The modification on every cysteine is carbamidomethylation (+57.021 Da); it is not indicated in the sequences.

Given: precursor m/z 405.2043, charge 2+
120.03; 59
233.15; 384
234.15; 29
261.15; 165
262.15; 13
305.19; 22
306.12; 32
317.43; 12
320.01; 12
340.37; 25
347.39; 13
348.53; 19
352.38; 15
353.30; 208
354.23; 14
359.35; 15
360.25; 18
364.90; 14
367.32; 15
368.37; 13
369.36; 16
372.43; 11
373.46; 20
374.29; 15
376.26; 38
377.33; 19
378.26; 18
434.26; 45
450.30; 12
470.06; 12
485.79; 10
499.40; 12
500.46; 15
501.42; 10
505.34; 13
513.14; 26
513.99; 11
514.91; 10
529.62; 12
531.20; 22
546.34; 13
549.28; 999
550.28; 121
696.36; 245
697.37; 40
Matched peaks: 305.19 y3+ | 434.26 y4+ | 549.28 y5+ | 696.36 y6+ | 261.15 b2+ | 376.26 b3+ | 531.20 y5-H2O+ | 233.15 a2+ | 120.03 imm(F) | 550.28 y5+ M+1 | 697.37 y6+ M+1
Potential peptides: {"LFDETGK": "probable, 95%"}
Molecular formula: C36H56N8O13
Theoretical neutral mass: 808.3967 Da
Precursor mass error: -3.3 ppm
Matched intensity: 75%
Bond coverage: 4 of 6
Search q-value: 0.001
Termini: one end was not made by the enzyme
Order not fixed by the main ion series: T5-K7

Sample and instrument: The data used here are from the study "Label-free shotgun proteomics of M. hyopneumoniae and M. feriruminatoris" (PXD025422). The study's record names Mesomycoplasma hyopneumoniae 232 and Mycoplasma feriruminatoris. Enzyme used for proteolysis: trypsin. The spectra come from LTQ Orbitrap Velos, and fragmentation was by CID. Fragment masses are of low resolution, good to about 0.5 m/z.